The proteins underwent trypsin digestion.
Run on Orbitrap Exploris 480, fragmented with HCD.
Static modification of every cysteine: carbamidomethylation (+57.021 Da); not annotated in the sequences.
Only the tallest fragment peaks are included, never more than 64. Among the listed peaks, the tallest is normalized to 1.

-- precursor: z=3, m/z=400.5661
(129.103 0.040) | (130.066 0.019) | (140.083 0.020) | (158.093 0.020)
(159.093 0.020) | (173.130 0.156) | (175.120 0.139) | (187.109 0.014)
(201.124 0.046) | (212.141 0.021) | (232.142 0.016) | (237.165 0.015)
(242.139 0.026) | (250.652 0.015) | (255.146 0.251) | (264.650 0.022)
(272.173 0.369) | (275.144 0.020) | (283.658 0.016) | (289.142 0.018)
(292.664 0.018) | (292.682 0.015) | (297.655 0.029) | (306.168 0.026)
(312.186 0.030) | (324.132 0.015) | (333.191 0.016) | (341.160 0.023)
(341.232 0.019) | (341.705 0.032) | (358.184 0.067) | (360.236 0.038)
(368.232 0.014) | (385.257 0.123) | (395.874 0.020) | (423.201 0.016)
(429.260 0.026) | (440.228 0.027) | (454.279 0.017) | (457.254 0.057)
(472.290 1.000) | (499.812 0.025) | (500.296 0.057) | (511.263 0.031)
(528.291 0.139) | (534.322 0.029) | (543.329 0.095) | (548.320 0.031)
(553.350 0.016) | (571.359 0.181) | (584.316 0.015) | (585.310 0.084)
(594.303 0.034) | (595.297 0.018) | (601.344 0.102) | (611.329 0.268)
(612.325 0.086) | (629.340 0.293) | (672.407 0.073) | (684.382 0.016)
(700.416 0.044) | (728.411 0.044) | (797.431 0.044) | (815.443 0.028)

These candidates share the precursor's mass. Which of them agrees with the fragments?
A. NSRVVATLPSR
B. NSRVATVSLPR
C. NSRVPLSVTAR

B. Matched b and y ions by option: 7 for A, 15 for B and 5 for C.

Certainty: 99%
Labelled peaks:
175.120 → y1
272.173 → y2
385.257 → y3
472.290 → y4
571.359 → y5
672.407 → y6
499.812 → y9^2+
543.329 → y10^2+
358.184 → b3
457.254 → b4
528.291 → b5
264.650 → b5^2+
629.340 → b6
728.411 → b7
815.443 → b8
158.093 → y1-NH3
255.146 → y2-NH3
368.232 → y3-NH3
454.279 → y4-H2O
553.350 → y5-H2O
534.322 → y10-H2O^2+
341.160 → b3-NH3
440.228 → b4-NH3
511.263 → b5-NH3
611.329 → b6-H2O
306.168 → b6-H2O^2+
797.431 → b8-H2O
429.260 → a4
500.296 → a5
601.344 → a6
700.416 → a7
173.130 → TV-CO internal
187.109 → VS internal
201.124 → TV internal